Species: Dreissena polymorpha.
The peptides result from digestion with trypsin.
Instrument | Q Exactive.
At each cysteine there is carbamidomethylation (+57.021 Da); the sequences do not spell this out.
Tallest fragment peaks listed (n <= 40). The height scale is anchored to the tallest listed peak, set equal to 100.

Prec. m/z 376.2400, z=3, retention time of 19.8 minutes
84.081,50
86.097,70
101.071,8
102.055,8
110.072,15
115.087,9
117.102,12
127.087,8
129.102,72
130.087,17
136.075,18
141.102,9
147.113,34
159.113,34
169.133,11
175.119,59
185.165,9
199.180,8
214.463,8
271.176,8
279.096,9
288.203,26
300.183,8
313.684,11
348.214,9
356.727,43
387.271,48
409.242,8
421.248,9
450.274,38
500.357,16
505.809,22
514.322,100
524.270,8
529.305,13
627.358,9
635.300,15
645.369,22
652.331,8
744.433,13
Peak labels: 175.119 y1 +R; 288.203 y2 +I; 387.271 y3 +V; 500.357 y4 +L; 450.274 y7^2+ +RNE; 514.322 y8^2+ +K; 627.358 b5; 271.176 y2-NH3; 505.809 y8-NH3^2+; 84.081 immonium K-NH3; 86.097 immonium L/I; 102.055 immonium E
Proposed sequence: VKRNELVIR
Estimated probability: 0.99
Modified residues: none; Bond coverage: 6 of 8; Precursor neutral mass: 1125.698 Da; Order taken from the database: R3-E5